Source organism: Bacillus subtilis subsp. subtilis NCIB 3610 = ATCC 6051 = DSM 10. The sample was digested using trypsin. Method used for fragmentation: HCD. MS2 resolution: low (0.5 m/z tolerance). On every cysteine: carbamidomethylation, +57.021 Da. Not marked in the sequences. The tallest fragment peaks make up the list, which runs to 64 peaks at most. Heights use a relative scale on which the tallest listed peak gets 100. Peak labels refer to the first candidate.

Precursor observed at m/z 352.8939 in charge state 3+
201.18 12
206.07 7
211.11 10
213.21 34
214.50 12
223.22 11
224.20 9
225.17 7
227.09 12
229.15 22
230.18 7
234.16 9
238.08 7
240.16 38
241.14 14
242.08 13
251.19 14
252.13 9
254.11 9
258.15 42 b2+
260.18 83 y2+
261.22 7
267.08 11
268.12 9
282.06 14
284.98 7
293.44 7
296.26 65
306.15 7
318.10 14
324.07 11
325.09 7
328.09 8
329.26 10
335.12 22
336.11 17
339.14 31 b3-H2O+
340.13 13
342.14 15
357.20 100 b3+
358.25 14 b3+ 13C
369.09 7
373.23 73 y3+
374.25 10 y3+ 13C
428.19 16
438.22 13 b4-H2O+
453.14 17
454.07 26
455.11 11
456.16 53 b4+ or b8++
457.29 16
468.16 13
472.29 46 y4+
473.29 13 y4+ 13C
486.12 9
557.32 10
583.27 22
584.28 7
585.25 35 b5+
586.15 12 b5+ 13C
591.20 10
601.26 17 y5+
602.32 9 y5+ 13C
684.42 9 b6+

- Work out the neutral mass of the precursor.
  By the relation M = (m/z − 1.00728) × 3, M is 1055.660 Da.

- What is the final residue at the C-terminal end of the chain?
  K, lysine.

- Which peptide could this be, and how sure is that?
  * KEVVEVLIK - almost certain, 99%

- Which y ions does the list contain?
  y2, y3, y4 and y5.

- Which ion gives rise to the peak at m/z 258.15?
  The peak at m/z 258.15 belongs to b2+, i.e. the first 2 residues (KE), charge 1+.